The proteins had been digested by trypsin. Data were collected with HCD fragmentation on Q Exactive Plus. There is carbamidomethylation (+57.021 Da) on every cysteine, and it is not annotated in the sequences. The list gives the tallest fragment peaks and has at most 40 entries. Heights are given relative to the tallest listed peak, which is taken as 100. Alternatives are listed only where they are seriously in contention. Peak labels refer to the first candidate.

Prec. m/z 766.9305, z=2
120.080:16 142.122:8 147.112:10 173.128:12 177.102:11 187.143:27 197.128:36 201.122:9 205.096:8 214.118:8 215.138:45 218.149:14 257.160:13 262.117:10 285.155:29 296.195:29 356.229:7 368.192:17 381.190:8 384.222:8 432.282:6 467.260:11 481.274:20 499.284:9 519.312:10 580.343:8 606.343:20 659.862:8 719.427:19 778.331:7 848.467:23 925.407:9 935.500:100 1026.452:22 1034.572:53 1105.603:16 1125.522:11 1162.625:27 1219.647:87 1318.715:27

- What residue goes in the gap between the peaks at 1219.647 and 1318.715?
  Spacing 99.068 -> valine (V), residue mass 99.068.

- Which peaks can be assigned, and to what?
  147.112 y1, 187.143 a2, 197.128 b2-H2O, 201.122 y2-NH3, 214.118 int. VGG, 215.138 b2, 218.149 y2, 285.155 int. VGGA, 296.195 b3-H2O, 432.282 y4, 481.274 b6-H2O, 499.284 b6, 519.312 y5, 580.343 b7-H2O, 606.343 y6, 659.862 y14²⁺, 719.427 y7, 848.467 y8, 935.500 y9, 1034.572 y10, 1105.603 y11, 1162.625 y12, 1219.647 y13, 1318.715 y14

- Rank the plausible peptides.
  LTVGGAVSELSSTIAK
Est. probability: 0.99
Likely interfering peptide: GFGFVTFADENAMK (2+), giving 205.096 b2, 262.117 b3, 778.331 y7, 925.407 y8, 1026.452 y9, 1125.522 y10